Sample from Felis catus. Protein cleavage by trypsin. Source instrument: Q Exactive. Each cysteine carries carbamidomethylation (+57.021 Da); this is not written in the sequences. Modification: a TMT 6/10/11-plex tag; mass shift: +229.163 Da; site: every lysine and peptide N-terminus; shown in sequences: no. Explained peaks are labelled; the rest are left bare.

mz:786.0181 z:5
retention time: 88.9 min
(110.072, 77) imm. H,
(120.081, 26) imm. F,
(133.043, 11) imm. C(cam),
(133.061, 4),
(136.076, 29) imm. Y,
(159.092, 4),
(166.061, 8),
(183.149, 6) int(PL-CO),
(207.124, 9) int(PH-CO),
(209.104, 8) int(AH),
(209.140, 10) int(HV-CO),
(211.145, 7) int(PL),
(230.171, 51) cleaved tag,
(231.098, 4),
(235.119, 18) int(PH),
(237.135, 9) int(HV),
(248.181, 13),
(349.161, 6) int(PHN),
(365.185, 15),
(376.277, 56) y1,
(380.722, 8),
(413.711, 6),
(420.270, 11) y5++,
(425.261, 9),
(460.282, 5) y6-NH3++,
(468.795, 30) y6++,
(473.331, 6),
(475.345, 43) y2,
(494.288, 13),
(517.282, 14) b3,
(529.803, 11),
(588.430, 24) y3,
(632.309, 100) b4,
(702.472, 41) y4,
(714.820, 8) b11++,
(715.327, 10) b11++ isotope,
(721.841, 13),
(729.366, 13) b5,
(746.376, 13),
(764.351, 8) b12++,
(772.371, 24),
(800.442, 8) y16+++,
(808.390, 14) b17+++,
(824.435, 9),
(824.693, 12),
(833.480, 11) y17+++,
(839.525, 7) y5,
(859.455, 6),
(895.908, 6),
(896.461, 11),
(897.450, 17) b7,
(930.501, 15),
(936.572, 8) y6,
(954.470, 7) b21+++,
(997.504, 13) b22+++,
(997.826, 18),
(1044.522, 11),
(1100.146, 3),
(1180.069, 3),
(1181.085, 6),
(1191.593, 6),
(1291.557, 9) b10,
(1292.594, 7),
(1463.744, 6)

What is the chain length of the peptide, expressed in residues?
28 residues long.

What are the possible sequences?
ATDDPPACYAHVFDEFKPLVEEPHNLVK (almost certain)

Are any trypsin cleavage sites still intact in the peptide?
The peptide contains none.